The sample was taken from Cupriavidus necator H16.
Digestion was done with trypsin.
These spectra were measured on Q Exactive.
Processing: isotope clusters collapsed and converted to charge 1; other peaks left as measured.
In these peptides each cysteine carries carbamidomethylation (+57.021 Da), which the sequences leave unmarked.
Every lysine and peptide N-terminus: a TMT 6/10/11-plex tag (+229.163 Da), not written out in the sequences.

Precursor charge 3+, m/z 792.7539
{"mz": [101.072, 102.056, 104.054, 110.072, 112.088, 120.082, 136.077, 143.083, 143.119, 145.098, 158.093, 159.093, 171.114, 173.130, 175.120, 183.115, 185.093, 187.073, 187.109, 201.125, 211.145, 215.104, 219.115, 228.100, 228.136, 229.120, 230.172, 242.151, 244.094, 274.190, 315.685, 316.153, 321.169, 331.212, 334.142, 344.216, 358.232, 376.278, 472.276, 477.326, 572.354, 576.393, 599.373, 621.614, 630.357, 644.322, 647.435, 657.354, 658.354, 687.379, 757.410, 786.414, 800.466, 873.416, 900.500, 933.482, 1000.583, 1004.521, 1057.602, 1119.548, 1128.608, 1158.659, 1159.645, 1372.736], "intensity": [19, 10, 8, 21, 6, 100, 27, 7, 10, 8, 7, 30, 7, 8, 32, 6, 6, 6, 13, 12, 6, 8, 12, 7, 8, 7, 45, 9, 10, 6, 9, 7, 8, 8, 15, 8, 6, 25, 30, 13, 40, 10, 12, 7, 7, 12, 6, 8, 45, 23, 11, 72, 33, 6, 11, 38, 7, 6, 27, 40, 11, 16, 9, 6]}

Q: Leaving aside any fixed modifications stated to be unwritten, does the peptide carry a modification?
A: No, none.

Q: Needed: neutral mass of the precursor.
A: In daltons, 2375.240, from (m/z − 1.00728) × 3.

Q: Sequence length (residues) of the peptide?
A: 19 residues long.

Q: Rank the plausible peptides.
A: NQWQFADVTGSLIDQLGVR, almost certain

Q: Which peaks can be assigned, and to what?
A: Q immonium = 101.072, R-NH3 immonium = 112.088, F immonium = 120.082, internal LG-CO = 143.119, y1-NH3 = 158.093, W immonium = 159.093, internal LG = 171.114, internal VT-CO = 173.130, y1 = 175.120, internal VT-H2O = 183.115, internal AD = 187.073, internal DV-CO = 187.109, internal VT = 201.125, internal DV = 215.104, internal FA = 219.115, internal ID = 229.120, whole tag = 230.172, internal QL = 242.151, internal DQ = 244.094, y2 = 274.190, internal DVT = 316.153, y3 = 331.212, internal FAD = 334.142, b1 = 344.216, b2 = 472.276, y5 = 572.354, a3 = 630.357, b3 = 658.354, y6 = 687.379, b4 = 786.414, y7 = 800.466, b5 = 933.482, y9 = 1000.583, b6 = 1004.521, y10 = 1057.602, b7 = 1119.548, y11 = 1158.659, y13 = 1372.736

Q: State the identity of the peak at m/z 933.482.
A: mz=933.482; ion=b5; description=the first 5 residues (NQWQF), charge 1+